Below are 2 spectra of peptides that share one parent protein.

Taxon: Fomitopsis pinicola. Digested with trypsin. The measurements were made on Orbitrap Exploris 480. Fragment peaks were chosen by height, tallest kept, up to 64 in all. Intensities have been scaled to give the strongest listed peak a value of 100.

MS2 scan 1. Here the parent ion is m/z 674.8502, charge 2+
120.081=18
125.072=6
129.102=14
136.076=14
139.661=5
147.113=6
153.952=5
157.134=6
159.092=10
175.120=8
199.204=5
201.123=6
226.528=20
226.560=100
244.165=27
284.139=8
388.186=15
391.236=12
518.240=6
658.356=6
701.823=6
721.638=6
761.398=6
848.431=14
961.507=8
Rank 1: [-17.0265]-QYLLSSPWFPK - 0.99
Fragment assignments: 120.081 imm F, 129.102 y1-H2O+, 136.076 imm Y, 147.113 y1+, 159.092 imm W, 244.165 y2+, 388.186 b3+, 391.236 y3+, 518.240 int. SPWF, 761.398 y6+, 848.431 y7+, 961.507 y8+

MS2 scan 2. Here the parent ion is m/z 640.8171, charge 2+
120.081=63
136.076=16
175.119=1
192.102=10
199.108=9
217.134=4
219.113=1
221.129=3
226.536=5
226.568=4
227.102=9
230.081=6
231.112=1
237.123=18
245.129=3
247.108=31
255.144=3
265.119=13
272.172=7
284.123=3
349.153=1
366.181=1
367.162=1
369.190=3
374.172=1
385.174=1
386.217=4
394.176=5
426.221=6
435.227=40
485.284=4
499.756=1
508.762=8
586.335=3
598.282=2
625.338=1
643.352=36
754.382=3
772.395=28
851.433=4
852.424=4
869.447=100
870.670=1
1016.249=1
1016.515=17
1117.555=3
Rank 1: YTFPEGTVNPR - 0.99
Fragment assignments: 120.081 imm F, 136.076 imm Y, 175.119 y1+, 199.108 int. PE-CO, 217.134 int. FP-CO, 227.102 int. PE, 237.123 a2+, 245.129 int. FP, 247.108 b2-H2O+, 255.144 y2-NH3+, 265.119 b2+, 272.172 y2+, 284.123 int. PEG, 369.190 y3-NH3+, 374.172 int. FPE, 385.174 int. PEGT, 386.217 y3+, 394.176 b3-H2O+, 426.221 y8-H2O++, 435.227 y8++, 485.284 y4+, 499.756 y9-H2O++, 508.762 y9++, 586.335 y5+, 598.282 int. PEGTVN, 625.338 y6-H2O+, 643.352 y6+, 754.382 y7-H2O+, 772.395 y7+, 851.433 y8-H2O+, 852.424 y8-NH3+, 869.447 y8+, 1016.515 y9+, 1117.555 y10+

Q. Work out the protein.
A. Glycoside hydrolase family 92 protein (FOMPIDRAFT_62080, S8F5G2, Fomitopsis schrenkii).

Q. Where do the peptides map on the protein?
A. YTFPEGTVNPR (152-162), QYLLSSPWFPK (699-709).

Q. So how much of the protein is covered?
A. The covered part amounts to 22 of 797 residues (3%).